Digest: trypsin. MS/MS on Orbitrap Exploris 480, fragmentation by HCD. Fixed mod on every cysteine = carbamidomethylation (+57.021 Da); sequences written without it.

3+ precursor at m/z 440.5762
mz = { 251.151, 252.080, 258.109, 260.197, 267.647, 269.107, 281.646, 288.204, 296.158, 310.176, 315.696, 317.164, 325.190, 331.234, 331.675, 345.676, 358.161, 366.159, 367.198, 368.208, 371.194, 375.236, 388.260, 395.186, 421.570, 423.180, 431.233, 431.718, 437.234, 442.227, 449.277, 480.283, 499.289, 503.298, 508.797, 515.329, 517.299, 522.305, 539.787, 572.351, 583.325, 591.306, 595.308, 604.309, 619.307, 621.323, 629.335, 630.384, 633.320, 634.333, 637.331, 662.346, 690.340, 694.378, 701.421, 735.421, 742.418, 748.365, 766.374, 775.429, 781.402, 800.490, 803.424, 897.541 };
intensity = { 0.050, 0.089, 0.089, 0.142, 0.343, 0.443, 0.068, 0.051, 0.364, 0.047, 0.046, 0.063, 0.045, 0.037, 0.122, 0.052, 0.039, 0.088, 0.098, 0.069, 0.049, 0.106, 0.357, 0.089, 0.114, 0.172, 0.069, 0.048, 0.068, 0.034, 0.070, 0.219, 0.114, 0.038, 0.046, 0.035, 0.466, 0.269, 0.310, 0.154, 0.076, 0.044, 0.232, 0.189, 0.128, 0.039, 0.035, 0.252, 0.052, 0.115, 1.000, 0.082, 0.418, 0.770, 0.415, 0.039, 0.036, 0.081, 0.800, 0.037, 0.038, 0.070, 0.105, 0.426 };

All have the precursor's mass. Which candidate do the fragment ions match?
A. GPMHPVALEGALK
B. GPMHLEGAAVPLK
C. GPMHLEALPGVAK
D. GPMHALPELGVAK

Choose A, GPMHPVALEGALK.

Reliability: very strong
Ions assigned: 258.109 = internal-EGA | 260.197 = y(2) | 315.696 = y(6)++ | 331.234 = y(3) | 345.676 = b(7)++ | 366.159 = internal-PMH | 371.194 = internal-ALEG | 388.260 = y(4) | 395.186 = a(4) | 421.570 = y(12)+++ | 423.180 = b(4) | 449.277 = y(9)++ | 499.289 = y(5)-H2O | 508.797 = y(10)-H2O++ | 517.299 = y(5) | 583.325 = y(11)++ | 591.306 = a(6) | 619.307 = b(6) | 630.384 = y(6) | 633.320 = internal-PMHPVA | 662.346 = a(7) | 690.340 = b(7) | 701.421 = y(7) | 775.429 = a(8) | 800.490 = y(8) | 803.424 = b(8) | 897.541 = y(9)